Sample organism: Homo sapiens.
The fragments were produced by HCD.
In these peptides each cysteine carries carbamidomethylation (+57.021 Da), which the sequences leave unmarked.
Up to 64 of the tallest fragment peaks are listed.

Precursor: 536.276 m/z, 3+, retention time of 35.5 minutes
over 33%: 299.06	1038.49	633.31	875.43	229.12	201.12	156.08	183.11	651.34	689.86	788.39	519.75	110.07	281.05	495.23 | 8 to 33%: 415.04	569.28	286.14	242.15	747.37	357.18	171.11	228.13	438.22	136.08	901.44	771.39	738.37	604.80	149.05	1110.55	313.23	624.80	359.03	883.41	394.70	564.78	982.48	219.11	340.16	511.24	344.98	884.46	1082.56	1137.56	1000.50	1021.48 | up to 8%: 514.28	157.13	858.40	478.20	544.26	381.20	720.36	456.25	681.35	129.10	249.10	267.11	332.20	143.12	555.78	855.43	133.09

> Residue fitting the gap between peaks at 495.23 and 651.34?
The distance between the peaks is 156.11, which fits the residue mass of arginine (R), 156.10.

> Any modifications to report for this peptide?
Nope.

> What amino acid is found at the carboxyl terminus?
The residue is histidine (H).

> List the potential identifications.
IDIGAVYSHRPNQH - 99%

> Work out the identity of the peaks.
156.08 [y1]; 495.23 [y4]; 651.34 [y5]; 788.39 [y6]; 394.70 [y6^2]; 875.43 [y7]; 438.22 [y7^2]; 1038.49 [y8]; 519.75 [y8^2]; 1137.56 [y9]; 569.28 [y9^2]; 604.80 [y10^2]; 633.31 [y11^2]; 689.86 [y12^2]; 747.37 [y13^2]; 229.12 [b2]; 267.11 [y2-NH3]; 478.20 [y4-NH3]; 858.40 [y7-NH3]; 511.24 [y8-NH3^2]; 624.80 [y11-NH3^2]; 681.35 [y12-NH3^2]; 738.37 [y13-H2O^2]; 201.12 [a2]; 143.12 [int(IG-CO)]; 171.11 [int(IG)]; 228.13 [int(GAV)]; 242.15 [int(IGA)]; 286.14 [int(DIG)]; 340.16 [int(PNQ)]; 357.18 [int(DIGA)]; 381.20 [int(SHR)]; 544.26 [int(YSHR)]; 110.07 [Imm-H]; 136.08 [Imm-Y]